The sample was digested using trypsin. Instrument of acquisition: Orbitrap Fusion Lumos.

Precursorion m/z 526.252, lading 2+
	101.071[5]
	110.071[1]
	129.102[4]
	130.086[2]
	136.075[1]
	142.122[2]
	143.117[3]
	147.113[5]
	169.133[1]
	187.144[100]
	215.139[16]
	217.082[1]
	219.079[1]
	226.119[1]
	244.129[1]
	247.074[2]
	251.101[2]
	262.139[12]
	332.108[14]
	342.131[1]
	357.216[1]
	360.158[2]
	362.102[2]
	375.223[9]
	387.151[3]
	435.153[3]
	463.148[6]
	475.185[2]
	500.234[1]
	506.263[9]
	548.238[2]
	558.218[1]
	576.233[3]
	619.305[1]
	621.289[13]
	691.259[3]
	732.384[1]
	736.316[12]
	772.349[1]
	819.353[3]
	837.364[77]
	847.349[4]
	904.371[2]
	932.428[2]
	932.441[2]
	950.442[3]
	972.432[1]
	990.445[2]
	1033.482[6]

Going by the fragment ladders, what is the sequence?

A neutral mass of 1050.489 Da follows from the precursor at m/z 526.252 with charge 2+.

y ions: C-terminus first, starting mass water plus a proton (19.018):
y1 147.113: +128.095 = K
y2 262.139: +115.026 = D
y3 375.223: +113.084 = L/I
y4 506.263: +131.040 = M
y5 621.289: +115.026 = D
y6 736.316: +115.027 = D
y7 837.364: +101.048 = T
y8 950.442: +113.078 = L/I
MH+ - last y ion: 101.05 = T

The assignment is TLTDDMLDK, and calculation gives its mass as 1050.490 Da. Telling L from I takes more than these masses.

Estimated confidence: very high
Matched peaks:
m/z 147.113: y1
m/z 262.139: y2
m/z 375.223: y3
m/z 506.263: y4
m/z 621.289: y5
m/z 736.316: y6
m/z 837.364: y7
m/z 950.442: y8
m/z 215.139: b2
m/z 129.102: y1-H2O
m/z 130.086: y1-NH3
m/z 244.129: y2-H2O
m/z 357.216: y3-H2O
m/z 819.353: y7-H2O
m/z 932.441: y8-H2O
m/z 772.349: b7-H2O
m/z 187.144: a2
m/z 217.082: TD internal
m/z 219.079: DM-CO internal
m/z 247.074: DM internal
m/z 332.108: TDD internal
m/z 360.158: DML internal
m/z 362.102: DDM internal
m/z 463.148: TDDM internal
m/z 475.185: DDML internal